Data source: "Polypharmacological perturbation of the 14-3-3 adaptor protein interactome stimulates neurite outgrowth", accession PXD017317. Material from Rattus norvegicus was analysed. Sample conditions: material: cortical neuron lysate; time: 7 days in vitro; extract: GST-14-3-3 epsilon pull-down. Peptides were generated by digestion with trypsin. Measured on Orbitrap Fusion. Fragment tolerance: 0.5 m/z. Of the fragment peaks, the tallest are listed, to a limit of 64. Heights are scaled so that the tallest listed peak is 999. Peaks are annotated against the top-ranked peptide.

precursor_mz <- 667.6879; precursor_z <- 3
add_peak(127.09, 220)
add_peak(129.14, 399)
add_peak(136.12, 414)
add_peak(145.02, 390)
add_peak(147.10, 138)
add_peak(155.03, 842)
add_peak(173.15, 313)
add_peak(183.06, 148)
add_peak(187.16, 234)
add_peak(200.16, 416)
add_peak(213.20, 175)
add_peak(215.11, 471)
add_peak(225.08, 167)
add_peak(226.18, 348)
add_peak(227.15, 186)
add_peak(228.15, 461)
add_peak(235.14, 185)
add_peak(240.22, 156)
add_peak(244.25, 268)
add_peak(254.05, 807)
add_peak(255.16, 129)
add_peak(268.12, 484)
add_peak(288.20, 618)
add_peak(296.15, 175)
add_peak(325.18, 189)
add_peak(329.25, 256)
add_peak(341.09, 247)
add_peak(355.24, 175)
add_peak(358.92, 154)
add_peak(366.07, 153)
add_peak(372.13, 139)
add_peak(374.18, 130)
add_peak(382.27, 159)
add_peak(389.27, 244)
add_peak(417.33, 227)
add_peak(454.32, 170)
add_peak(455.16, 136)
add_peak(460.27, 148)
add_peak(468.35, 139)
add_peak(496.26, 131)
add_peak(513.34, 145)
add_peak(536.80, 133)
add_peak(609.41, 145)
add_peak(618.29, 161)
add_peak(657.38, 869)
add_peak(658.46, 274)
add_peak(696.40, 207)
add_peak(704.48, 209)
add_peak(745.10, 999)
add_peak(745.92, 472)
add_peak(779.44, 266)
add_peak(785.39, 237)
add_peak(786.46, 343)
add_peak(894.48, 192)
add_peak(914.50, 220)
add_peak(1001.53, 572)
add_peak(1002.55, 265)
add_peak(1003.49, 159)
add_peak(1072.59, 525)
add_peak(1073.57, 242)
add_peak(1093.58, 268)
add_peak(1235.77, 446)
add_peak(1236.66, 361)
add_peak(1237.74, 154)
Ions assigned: {"147.10": "y1", "244.25": "y2", "657.38": "y5", "329.25": "y5++", "785.39": "y6", "914.50": "y7", "1001.53": "y8", "1072.59": "y9", "536.80": "y9++", "1235.77": "y10", "618.29": "y10++", "696.40": "y12++", "745.10": "y13++", "173.15": "b2", "513.34": "b5", "129.14": "y1-H2O", "226.18": "y2-H2O", "145.02": "a2", "382.27": "b4-H2O or y3-H2O", "136.12": "imm. Y", "658.46": "y5 iso1", "1002.55": "y8 iso1", "1073.57": "y9 iso1", "1236.66": "y10 iso1"}
Rank 1: ATLNLPGVYASEKPC[Carbamidomethyl]RPK
Confidence in the match: high
PTMs: carbamidomethylation on C15
Precursor mass error: -4.7 ppm
Bond coverage: 11 of 17
Measured neutral mass: 2000.042 Da
Order not fixed by the main ion series: A1-T2, L3-L5, G7-V8, P14-R16